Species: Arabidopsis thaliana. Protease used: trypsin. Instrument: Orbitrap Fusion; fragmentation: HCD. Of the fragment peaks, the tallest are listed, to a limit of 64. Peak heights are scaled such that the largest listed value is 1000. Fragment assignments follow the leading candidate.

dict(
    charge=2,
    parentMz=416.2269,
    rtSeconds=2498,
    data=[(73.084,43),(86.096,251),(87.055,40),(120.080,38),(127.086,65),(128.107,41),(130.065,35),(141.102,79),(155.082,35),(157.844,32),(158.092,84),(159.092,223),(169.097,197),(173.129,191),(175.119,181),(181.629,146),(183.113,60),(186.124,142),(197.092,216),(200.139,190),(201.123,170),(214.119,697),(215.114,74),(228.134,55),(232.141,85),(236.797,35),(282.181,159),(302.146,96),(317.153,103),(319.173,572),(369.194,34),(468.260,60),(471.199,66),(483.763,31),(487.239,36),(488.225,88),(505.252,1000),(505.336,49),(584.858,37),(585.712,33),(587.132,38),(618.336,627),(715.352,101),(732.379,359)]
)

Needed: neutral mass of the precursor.
With 1.00728 as the proton mass, (m/z − 1.00728) × 2 = 830.439 Da.

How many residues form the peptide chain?
Number of residues: 7.

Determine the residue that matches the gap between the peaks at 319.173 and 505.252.
Gap of 186.079 observed, consistent with residue mass 186.079 for tryptophan (W).

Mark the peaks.
175.119 → y1
232.141 → y2
319.173 → y3
505.252 → y4
618.336 → y5
732.379 → y6
214.119 → b2
158.092 → y1-NH3
215.114 → y2-NH3
302.146 → y3-NH3
487.239 → y4-H2O
488.225 → y4-NH3
715.352 → y6-NH3
197.092 → b2-NH3
186.124 → a2
200.139 → int. NI-CO
228.134 → int. NI
86.096 → imm. L/I
87.055 → imm. N
159.092 → imm. W

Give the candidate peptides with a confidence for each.
* VNIWSGR (99%)

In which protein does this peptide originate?
U4/U6 small nuclear ribonucleoprotein PRP4-like protein (LIS, O22212), residues 490 to 496; it is shared, with other genes numbering 5.